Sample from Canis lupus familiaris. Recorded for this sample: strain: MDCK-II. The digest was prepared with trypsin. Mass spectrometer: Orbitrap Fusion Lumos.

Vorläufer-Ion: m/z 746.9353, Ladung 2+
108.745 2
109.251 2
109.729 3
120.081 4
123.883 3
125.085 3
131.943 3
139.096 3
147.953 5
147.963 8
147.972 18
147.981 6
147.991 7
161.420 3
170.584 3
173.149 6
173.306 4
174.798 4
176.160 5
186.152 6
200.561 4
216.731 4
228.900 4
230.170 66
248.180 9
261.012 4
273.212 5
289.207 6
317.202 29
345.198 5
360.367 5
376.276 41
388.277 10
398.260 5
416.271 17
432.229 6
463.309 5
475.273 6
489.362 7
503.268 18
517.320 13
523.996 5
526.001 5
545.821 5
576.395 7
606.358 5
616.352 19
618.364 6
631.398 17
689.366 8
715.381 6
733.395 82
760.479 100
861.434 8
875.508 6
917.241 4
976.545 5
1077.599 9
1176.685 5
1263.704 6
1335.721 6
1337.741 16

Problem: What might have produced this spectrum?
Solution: (+229.16)-SVTTDPSSLK(+229.16)
P(correct): 99%

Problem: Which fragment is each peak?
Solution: 376.28 = y1 +K(+229.16) | 489.36 = y2 +L | 576.40 = y3 +S | 760.48 = y5 +PS | 875.51 = y6 +D | 976.55 = y7 +T | 1077.60 = y8 +T | 1176.69 = y9 +V | 317.20 = b1 +(+229.16)-S | 416.27 = b2 +V | 517.32 = b3 +T | 618.36 = b4 +T | 733.40 = b5 +D | 398.26 = b2-18 | 715.38 = b5-18 | 289.21 = a1 | 388.28 = a2 | 230.17 = intact tag

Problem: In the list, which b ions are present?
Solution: b1, b2, b3, b4 and b5.